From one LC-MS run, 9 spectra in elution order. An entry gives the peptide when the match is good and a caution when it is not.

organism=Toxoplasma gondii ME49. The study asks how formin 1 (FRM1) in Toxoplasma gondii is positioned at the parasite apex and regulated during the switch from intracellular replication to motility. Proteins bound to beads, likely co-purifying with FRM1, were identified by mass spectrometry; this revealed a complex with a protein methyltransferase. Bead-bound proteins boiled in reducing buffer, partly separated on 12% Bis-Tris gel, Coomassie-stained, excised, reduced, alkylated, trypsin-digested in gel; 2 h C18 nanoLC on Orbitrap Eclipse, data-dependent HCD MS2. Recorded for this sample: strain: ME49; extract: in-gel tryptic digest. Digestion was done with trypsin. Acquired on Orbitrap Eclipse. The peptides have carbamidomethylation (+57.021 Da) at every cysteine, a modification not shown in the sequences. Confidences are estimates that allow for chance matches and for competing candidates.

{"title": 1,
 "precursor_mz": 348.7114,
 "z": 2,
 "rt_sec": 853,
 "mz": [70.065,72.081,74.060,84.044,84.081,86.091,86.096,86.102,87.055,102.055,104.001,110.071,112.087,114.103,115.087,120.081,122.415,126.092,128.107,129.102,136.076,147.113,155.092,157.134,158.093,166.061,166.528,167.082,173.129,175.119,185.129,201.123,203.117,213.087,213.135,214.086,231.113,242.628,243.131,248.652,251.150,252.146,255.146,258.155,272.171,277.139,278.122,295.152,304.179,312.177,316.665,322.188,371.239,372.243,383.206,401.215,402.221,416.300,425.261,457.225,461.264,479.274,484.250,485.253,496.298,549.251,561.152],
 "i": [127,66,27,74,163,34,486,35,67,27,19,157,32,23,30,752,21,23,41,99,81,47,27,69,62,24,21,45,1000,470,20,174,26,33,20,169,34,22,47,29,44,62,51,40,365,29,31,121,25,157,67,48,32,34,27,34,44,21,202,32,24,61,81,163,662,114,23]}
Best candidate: KPGAAPR
Assignment confidence: 0.70
Precursor neutral mass: 695.408 Da
Ion assignments:
y1 +R 175.119
y2 +P 272.171
y1-NH3 158.093
y2-NH3 255.146
imm(P) 70.065
imm(K-NH3) 84.081
imm(R-NH3) 112.087

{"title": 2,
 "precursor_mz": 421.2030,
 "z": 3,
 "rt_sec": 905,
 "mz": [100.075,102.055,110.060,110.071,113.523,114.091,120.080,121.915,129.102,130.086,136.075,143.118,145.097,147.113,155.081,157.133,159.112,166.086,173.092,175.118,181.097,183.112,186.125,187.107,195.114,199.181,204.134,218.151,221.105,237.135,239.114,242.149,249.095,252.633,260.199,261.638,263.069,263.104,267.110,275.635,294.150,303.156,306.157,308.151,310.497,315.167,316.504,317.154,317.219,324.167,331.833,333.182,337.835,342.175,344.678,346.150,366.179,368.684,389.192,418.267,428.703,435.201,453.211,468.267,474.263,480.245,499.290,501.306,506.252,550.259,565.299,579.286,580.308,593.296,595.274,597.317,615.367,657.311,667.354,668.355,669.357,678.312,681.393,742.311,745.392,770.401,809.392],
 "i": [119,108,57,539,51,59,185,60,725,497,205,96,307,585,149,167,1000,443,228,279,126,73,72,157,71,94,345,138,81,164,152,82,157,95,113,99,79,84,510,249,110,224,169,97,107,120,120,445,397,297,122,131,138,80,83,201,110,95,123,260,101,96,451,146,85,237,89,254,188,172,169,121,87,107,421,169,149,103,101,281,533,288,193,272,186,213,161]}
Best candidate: SVHEPM(ox)M(ox)TGLK
Assignment confidence: 0.99
Protein's organism: Toxoplasma gondii | Precursor neutral mass: 1260.587 Da | Order not fixed by the main ion series: S1-V2
Ion assignments:
y1 +K 147.113
y2 +L 260.199
y3 +G 317.219
y3++ 159.112
y4 +T 418.267
y5 +M(ox) 565.299
y7 +PM(ox) 809.392
b2 +SV 187.107
b3 +H 324.167
b4 +E 453.211
b5 +P 550.259
b5++ 275.635
y1-H2O 129.102
y1-NH3 130.086
y5-CH4SO 501.306
y7-CH4SO 745.392
b3-H2O 306.157
b4-H2O 435.201
VHE internal 366.179
imm(E) 102.055
imm(H) 110.071

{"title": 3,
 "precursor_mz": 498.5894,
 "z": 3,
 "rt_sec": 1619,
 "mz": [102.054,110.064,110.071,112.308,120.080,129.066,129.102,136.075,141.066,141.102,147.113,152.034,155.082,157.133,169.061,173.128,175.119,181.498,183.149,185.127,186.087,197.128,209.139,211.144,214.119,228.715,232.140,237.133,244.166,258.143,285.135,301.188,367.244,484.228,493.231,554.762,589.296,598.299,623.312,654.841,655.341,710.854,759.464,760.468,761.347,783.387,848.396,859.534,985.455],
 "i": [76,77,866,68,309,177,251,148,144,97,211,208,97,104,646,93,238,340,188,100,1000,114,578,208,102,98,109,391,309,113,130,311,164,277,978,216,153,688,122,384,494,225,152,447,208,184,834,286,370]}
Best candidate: GQLPLHSSCNVGPK
Assignment confidence: 0.99
Protein's organism: Toxoplasma gondii | Precursor neutral mass: 1492.746 Da | Order not fixed by the main ion series: G1-Q2, P4-L5, S7-V11
Ion assignments:
y1 +K 147.113
y2 +P 244.166
y3 +G 301.188
y8 848.396
y9 +H 985.455
y9++ 493.231
y11++ +PL 598.299
y12++ +L 654.841
b2 +GQ 186.087
y1-H2O 129.102
y9-H2O++ 484.228
y11-H2O++ 589.296
b2-NH3 169.061
GP internal 155.082
LP-CO internal 183.149
LP internal 211.144
NV internal 214.119
imm(H) 110.071
y12++ iso1 655.341

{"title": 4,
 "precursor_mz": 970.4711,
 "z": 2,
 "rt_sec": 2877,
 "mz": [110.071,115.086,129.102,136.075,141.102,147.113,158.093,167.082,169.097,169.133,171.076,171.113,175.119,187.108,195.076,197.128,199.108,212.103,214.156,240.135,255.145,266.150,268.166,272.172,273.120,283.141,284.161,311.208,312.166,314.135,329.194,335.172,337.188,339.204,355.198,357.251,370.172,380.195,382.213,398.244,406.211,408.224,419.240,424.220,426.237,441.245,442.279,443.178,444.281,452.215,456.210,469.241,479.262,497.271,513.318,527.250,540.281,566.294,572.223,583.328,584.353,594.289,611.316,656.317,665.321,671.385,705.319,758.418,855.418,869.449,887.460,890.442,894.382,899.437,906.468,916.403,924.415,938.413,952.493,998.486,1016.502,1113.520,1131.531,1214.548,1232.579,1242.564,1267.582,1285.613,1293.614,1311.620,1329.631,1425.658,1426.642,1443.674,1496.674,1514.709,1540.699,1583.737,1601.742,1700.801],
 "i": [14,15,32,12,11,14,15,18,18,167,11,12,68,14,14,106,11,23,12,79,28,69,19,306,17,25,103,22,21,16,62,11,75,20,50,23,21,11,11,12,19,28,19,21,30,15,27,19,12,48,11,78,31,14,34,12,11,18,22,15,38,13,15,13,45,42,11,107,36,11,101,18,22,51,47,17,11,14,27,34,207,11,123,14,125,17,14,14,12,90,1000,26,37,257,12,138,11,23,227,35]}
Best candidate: AAPVSANPTDEESSAALGPR
Assignment confidence: 0.99
Protein's organism: Toxoplasma gondii | Precursor neutral mass: 1938.928 Da | Order not fixed by the main ion series: none
Ion assignments:
y1 +R 175.119
y2 +P 272.172
y3 +G 329.194
y4 +L 442.279
y5 +A 513.318
y6 +A 584.353
y7 +S 671.385
y8 +S 758.418
y9 +E 887.460
y10 +E 1016.502
y11 +D 1131.531
y12 +T 1232.579
y13 +P 1329.631
y13++ 665.321
y14 +N 1443.674
y15 +A 1514.709
y16 +S 1601.742
y17 +V 1700.801
y18++ +P 899.437
b3 +AAP 240.135
b4 +V 339.204
b5 +S 426.237
b6 +A 497.271
b7 +N 611.316
y1-NH3 158.093
y2-NH3 255.145
y3-NH3 312.166
y9-H2O 869.449
y10-H2O 998.486
y11-H2O 1113.520
y13-H2O 1311.620
y13-H2O++ 656.317
y14-H2O 1425.658
y14-NH3 1426.642
y16-H2O 1583.737
b5-H2O 408.224
b6-H2O 479.262
b7-NH3 594.289
a2 115.086
a4 311.208
a5 398.244
AP-CO internal 141.102
AP internal 169.097
PV-CO internal 169.133
LG internal 171.113
VS internal 187.108
PV internal 197.128
PT internal 199.108
NP internal 212.103
PVS-H2O internal 266.150
APV internal 268.166
SAN internal 273.120
ANP internal 283.141
PVS internal 284.161
PTD internal 314.135
APVS internal 355.198
SANP internal 370.172
PTDE internal 443.178
PVSAN internal 469.241
PVSANP internal 566.294
PTDEE internal 572.223

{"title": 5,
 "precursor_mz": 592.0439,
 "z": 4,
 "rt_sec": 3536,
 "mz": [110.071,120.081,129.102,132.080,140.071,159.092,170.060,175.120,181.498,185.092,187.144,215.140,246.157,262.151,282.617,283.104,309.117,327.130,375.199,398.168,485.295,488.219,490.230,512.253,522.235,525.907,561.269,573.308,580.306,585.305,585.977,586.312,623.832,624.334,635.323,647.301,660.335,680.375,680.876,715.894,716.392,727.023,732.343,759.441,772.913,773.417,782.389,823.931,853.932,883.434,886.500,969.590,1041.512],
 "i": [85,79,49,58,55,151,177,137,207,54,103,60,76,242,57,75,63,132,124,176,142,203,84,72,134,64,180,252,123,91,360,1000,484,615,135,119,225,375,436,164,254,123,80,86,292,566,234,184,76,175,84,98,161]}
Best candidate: WGARPTEVGSEGHDLLVADEAR
Assignment confidence: 0.90
Protein's organism: Toxoplasma gondii | Precursor neutral mass: 2364.146 Da | Order not fixed by the main ion series: G2-S10, E11-D14
Ion assignments:
y1 +R 175.120
y2 +A 246.157
y3 +E 375.199
y4 +D 490.230
y5 +A 561.269
y6 +V 660.335
y7 +L 773.417
y8 +L 886.500
y21+++ 727.023
b10 1041.512
b10-H2O++ 512.253
imm(H) 110.071
imm(W) 159.092
Probably co-isolated: AAGTTFLSEMR, charge 2, m/z 592.29; its peaks: y4 522.235, y5 635.323, y6 782.389, y7 883.434

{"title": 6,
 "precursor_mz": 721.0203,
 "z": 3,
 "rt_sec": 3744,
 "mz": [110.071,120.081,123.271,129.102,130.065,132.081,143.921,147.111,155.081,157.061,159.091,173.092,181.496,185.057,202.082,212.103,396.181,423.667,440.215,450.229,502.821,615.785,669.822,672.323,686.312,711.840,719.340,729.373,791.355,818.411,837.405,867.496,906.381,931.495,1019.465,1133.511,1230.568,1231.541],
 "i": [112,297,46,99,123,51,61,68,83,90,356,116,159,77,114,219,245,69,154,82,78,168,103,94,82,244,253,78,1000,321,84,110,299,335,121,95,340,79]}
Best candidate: KQM(ox)TDVVLPNIDPEDSTSR
Assignment confidence: 0.90
Protein's organism: Toxoplasma gondii | Precursor neutral mass: 2160.039 Da | Order not fixed by the main ion series: K1-V6, P13-D15, S16-R19
Ion assignments:
y4 450.229
y7 +PED 791.355
y7++ 396.181
y8 +D 906.381
y9 +I 1019.465
y10 +N 1133.511
y11 +P 1230.568
y11++ 615.785
y12++ +L 672.323
b6 719.340
b7 +V 818.411
b8 +L 931.495
b2-H2O++ 120.081
b8-CH4SO 867.496
PN internal 212.103
PNID internal 440.215

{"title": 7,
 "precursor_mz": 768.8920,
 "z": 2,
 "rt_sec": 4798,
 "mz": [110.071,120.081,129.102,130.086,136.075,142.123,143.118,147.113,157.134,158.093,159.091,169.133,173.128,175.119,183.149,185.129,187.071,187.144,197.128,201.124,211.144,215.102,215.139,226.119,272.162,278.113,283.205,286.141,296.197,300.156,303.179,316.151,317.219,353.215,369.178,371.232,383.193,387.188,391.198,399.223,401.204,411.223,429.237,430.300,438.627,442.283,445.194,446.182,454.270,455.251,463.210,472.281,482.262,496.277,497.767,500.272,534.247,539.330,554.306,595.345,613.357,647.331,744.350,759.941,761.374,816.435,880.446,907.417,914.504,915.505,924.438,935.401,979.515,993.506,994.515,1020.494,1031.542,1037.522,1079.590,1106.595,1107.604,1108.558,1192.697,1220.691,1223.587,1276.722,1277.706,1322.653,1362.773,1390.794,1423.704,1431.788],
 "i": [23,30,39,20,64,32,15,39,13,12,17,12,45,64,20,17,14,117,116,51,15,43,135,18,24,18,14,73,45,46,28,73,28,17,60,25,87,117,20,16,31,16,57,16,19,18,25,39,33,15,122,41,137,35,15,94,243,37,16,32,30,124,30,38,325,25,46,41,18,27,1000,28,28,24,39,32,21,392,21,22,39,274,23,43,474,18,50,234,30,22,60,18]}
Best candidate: ITVDAIYNIACQR
Assignment confidence: 0.90
Protein's organism: Toxoplasma gondii | Precursor neutral mass: 1535.769 Da | Order not fixed by the main ion series: none
Ion assignments:
y1 +R 175.119
y2 +Q 303.179
y3 +C 463.210
y4 +A 534.247
y5 +I 647.331
y6 +N 761.374
y7 +Y 924.438
y8 +I 1037.522
y9 +A 1108.558
y10 +D 1223.587
y11 +V 1322.653
y12 +T 1423.704
b2 +IT 215.139
b4 +VD 429.237
b5 +A 500.272
b6 +I 613.357
y1-NH3 158.093
y3-NH3 446.182
y6-NH3 744.350
y7-NH3 907.417
y8-NH3 1020.494
b2-H2O 197.128
b3-H2O 296.197
b4-H2O 411.223
b5-H2O 482.262
b6-H2O 595.345
a2 187.144
a5 472.281
AI-CO internal 157.134
TV-CO internal 173.128
AI internal 185.129
DA internal 187.071
TV internal 201.124
VD internal 215.102
YN internal 278.113
VDA internal 286.141
DAI internal 300.156
TVD internal 316.151
TVDA internal 387.188
IYN internal 391.198
VDAI internal 399.223
imm(Y) 136.075

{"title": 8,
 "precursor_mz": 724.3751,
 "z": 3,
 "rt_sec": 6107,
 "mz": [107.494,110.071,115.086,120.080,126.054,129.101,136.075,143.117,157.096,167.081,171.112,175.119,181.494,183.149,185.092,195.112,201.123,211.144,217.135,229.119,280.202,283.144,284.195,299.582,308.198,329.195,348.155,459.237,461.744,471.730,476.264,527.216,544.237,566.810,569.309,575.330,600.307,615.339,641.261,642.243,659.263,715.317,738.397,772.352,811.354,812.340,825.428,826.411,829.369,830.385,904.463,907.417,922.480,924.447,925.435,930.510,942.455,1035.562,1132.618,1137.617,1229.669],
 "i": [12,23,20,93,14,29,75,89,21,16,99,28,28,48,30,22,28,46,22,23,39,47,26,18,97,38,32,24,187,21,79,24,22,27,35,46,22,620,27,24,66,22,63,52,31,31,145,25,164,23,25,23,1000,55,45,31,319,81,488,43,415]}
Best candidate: AVLDGSGDNLPPLPSYVFGPR
Assignment confidence: 0.99
Protein's organism: Toxoplasma gondii | Precursor neutral mass: 2170.103 Da | Order not fixed by the main ion series: A1-V2, D4-G7, G19-P20
Ion assignments:
y1 +R 175.119
y3 +GP 329.195
y4 +F 476.264
y5 +V 575.330
y6 +Y 738.397
y7 +S 825.428
y8 +P 922.480
y8++ 461.744
y9 +L 1035.562
y10 +P 1132.618
y10++ 566.810
y11 +P 1229.669
y11++ 615.339
b2 +AV 171.112
b3 +L 284.195
b7 600.307
b8 +D 715.317
b9 +N 829.369
b10 +L 942.455
y4-NH3 459.237
y8-H2O 904.463
b9-H2O 811.354
b9-NH3 812.340
b10-H2O 924.447
b10-NH3 925.435
a2 143.117
PS-CO internal 157.096
PS-H2O internal 167.081
LP-CO internal 183.149
PS internal 185.092
PP internal 195.112
LD-CO internal 201.123
LP internal 211.144
LD internal 229.119
LPP internal 308.198
PSY internal 348.155
imm(F) 120.080
imm(Y) 136.075

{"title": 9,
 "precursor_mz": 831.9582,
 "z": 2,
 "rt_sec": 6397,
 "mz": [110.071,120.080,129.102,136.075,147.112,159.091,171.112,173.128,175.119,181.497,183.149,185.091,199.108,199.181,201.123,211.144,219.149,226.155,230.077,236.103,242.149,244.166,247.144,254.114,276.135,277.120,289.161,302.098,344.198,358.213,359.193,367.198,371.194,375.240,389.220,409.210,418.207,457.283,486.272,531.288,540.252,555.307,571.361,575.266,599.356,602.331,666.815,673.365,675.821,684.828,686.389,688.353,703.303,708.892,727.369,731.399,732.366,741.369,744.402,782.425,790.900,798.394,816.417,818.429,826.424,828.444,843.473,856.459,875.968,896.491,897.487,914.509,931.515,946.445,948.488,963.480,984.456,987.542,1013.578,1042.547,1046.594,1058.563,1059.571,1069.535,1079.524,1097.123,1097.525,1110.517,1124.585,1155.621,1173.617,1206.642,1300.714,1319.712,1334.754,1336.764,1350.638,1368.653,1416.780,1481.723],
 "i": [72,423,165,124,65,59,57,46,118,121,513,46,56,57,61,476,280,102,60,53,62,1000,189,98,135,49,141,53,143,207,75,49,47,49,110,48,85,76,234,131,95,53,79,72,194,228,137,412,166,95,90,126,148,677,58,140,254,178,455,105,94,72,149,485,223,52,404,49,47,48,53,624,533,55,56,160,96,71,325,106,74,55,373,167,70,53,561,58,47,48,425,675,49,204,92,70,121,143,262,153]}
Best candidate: VFPLFQLSSTLADPK
Assignment confidence: 0.99
Protein's organism: Toxoplasma gondii | Precursor neutral mass: 1661.902 Da | Order not fixed by the main ion series: S9-A12
Ion assignments:
y1 +K 147.112
y2 +P 244.166
y3 +D 359.193
y7 731.399
y8 +S 818.429
y9 +L 931.515
y10 +Q 1059.571
y11 +F 1206.642
y12 +L 1319.712
y13 +P 1416.780
y13++ 708.892
y14++ +F 782.425
b2 +VF 247.144
b3 +P 344.198
b4 +L 457.283
y1-H2O 129.102
y2-H2O 226.155
y10-NH3 1042.547
b8-H2O 914.509
a2 219.149
FPL internal 358.213
LFQ internal 389.220
PLFQ internal 486.272
PLFQL internal 599.356
PLFQLS internal 686.389
imm(F) 120.080
Probably co-isolated: DGETGSRPPSLPSSLVAVAAALENR, charge 3, m/z 832.10; its peaks: y1 175.119, y2 289.161, b3 302.098, y3 418.207, y4 531.288, y5 602.331, y6 673.365, b7 703.303, y7 744.402, y8 843.473, y10 1013.578, b11 1097.525, b15 1481.723